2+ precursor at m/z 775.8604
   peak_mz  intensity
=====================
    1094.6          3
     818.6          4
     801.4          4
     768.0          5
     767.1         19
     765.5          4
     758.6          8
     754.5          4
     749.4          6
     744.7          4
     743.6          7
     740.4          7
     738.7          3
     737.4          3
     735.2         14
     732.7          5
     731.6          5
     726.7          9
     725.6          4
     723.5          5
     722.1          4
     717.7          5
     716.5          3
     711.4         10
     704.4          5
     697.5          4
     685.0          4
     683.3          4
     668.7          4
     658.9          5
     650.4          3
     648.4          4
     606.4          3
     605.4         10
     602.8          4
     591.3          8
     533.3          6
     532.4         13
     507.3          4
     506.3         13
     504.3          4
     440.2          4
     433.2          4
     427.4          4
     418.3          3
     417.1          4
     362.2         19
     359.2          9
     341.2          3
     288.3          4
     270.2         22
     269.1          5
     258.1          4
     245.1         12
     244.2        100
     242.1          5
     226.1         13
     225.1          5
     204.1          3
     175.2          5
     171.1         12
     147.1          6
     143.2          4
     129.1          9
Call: QAEQEM(ox)NLSEVTR
Estimated probability: 0.90
Modifications: oxidation on M6 | Elemental formula: C61H103N19O26S | Cleavages seen: 6 of 12 | Protein's organism: Toxoplasma gondii | Stretches of unproven order: Q1-Q4, E5-M6, E10-T12
Marked peaks:
  175.2 y1
  504.3 y4
  591.3 y5
  704.4 y6
  818.6 y7
  1094.6 y9
  258.1 y2-H2O
  801.4 y7-NH3
  440.2 b4-NH3
  767.1 prec-H2O 2+

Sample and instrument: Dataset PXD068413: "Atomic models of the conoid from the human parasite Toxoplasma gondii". The sample material stems from Toxoplasma gondii. Digestion of the proteins employed trypsin. Instrument used: Orbitrap Eclipse. Expect fragment mass errors of up to 0.5 m/z.